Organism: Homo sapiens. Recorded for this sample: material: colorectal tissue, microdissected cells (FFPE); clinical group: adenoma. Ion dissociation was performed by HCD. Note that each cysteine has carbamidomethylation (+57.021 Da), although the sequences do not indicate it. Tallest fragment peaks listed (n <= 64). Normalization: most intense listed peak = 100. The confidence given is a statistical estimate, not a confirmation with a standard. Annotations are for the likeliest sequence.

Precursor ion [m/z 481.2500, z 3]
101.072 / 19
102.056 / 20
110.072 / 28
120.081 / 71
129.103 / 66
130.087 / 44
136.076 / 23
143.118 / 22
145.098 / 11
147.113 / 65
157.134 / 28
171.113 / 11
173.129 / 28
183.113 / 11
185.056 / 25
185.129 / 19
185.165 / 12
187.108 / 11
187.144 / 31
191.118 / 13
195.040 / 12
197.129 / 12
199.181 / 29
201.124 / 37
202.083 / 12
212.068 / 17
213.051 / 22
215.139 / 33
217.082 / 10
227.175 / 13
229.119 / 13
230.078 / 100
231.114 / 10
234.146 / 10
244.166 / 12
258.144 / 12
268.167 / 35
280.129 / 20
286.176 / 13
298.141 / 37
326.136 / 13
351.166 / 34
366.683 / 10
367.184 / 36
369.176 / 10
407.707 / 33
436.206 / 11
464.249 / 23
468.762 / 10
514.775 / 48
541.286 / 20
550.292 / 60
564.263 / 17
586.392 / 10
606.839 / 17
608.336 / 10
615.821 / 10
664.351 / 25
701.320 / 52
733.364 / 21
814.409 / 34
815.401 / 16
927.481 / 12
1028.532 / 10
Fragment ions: y1 +K 147.113 | y4 +SSD 436.206 | y5 +Q 564.263 | y6 +H 701.320 | y6(2+) 351.166 | y7 +L 814.409 | y7(2+) 407.707 | y8 +L 927.481 | y8(2+) 464.249 | y9 +T 1028.532 | y9(2+) 514.775 | y10(2+) +A 550.292 | y11(2+) +I 606.839 | b2 +DN 230.078 | y1-H2O 129.103 | y1-NH3 130.087 | y10-H2O(2+) 541.286 | b2-H2O 212.068 | b2-NH3 213.051 | b3-NH3 326.136 | a2 202.083 | internal IA-CO 157.134 | internal IA 185.129 | internal TL-CO 187.144 | internal TL-H2O 197.129 | internal LL-CO 199.181 | internal TL 215.139 | internal LL 227.175 | internal IAT-H2O 268.167 | internal IAT 286.176 | imm Q 101.072 | imm H 110.072
Matches:
* DNIATLLHQSSDK (prob. 0.99)
Chemical formula: C60H100N18O23
Monoisotopic mass: 1440.7209 Da
Error: +5.1 ppm
Intensity explained: 62%
Organism: Homo sapiens
Measured neutral mass: 1440.728 Da
Residues the ladder does not order: D1-N2, S10-D12